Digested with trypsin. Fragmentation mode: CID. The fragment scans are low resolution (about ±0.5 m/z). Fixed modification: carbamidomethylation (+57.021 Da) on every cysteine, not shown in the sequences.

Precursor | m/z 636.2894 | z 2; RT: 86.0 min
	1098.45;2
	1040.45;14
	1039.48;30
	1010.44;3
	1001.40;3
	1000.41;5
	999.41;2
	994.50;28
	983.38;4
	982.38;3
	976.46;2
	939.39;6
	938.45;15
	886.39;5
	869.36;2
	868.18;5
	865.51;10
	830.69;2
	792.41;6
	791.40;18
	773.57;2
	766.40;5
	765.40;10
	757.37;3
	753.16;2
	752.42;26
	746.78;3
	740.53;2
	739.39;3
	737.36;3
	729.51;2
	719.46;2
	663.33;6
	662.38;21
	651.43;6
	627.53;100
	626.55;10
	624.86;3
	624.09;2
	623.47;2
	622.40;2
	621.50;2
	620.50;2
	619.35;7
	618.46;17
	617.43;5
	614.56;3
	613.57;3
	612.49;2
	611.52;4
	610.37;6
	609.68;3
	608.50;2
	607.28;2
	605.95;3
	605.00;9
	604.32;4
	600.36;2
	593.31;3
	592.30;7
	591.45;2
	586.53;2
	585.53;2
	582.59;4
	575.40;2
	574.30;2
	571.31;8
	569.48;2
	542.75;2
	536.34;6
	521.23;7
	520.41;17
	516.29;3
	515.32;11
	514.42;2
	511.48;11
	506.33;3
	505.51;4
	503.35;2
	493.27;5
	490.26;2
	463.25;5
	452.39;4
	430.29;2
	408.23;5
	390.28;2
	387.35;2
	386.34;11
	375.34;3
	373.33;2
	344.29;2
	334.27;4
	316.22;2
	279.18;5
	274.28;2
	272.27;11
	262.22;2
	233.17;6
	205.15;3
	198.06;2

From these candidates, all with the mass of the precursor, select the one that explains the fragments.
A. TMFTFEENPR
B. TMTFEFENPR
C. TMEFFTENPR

(B)
Matched b and y ions per candidate: 11 for A, 15 for B and 10 for C.

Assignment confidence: very strong
Annotation: precursor-H2O^2 627.53, y8 1039.48, y5 662.38, y6 791.40, y8^2 520.41, y7 938.45, y8 iso1 1040.45, y8-H2O^2 511.48, y3 386.34, y4 515.32, y2 272.27, b5-H2O 592.30, y5 iso1 663.33, y6 iso1 792.41, y7 iso1 939.39, b5 610.37, b2 233.17, b7 886.39, b8 1000.41, b4-H2O 463.25, b8-NH3 983.38, b3 334.27, a2 205.15, b6-H2O 739.39, b6 757.37, b8 iso1 1001.40, y4 iso1 516.29, b5-H2O iso1 593.31, b8-H2O 982.38, b3-H2O 316.22, y3 iso1 387.35, b6-H2O iso1 740.53